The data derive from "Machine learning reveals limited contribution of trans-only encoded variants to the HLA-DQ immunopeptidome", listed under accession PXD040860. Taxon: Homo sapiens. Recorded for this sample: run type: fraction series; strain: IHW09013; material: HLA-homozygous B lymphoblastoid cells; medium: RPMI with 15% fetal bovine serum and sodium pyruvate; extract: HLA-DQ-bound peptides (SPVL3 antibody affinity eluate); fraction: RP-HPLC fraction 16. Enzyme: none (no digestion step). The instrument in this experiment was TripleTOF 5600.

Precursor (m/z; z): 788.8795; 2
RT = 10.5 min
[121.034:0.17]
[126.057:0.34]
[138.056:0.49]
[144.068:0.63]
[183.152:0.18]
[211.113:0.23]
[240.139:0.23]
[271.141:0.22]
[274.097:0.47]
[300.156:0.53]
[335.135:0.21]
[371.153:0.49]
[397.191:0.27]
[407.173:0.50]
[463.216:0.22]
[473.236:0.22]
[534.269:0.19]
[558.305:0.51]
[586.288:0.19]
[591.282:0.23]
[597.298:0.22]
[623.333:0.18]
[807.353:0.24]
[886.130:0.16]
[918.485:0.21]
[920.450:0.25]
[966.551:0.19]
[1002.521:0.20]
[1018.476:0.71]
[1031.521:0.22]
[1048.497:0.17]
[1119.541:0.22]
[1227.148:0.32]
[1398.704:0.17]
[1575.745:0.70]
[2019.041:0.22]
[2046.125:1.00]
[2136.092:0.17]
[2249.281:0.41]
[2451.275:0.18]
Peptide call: AVDTAAQISEQKSND, probability 0.90
Mods: none | Elemental formula: C63H105N19O28 | Calculated monoisotopic mass: 1575.7376 Da | Share of listed intensity explained: 10% | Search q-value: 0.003 | Protein: HLA class I histocompatibility antigen, alpha chain E (HLA-E, P13747) | Protein's organism: Homo sapiens | Neutral mass: 1575.744 Da | Residues the ladder does not order: A1-A5, S9-E10, K12-D15
Peaks accounted for:
[121.034:0.17] unknown
[126.057:0.34] unknown
[138.056:0.49] unknown
[144.068:0.63] unknown
[183.152:0.18] unknown
[211.113:0.23] unknown
[240.139:0.23] unknown
[271.141:0.22] unknown
[274.097:0.47] unknown
[300.156:0.53] unknown
[335.135:0.21] unknown
[371.153:0.49] unknown
[397.191:0.27] unknown
[407.173:0.50] unknown
[463.216:0.22] y4
[473.236:0.22] unknown
[534.269:0.19] unknown
[558.305:0.51] unknown
[586.288:0.19] unknown
[591.282:0.23] y5
[597.298:0.22] unknown
[623.333:0.18] unknown
[807.353:0.24] y7
[886.130:0.16] unknown
[918.485:0.21] unknown
[920.450:0.25] y8
[966.551:0.19] unknown
[1002.521:0.20] unknown
[1018.476:0.71] unknown
[1031.521:0.22] unknown
[1048.497:0.17] y9
[1119.541:0.22] y10
[1227.148:0.32] unknown
[1398.704:0.17] unknown
[1575.745:0.70] unknown
[2019.041:0.22] unknown
[2046.125:1.00] unknown
[2136.092:0.17] unknown
[2249.281:0.41] unknown
[2451.275:0.18] unknown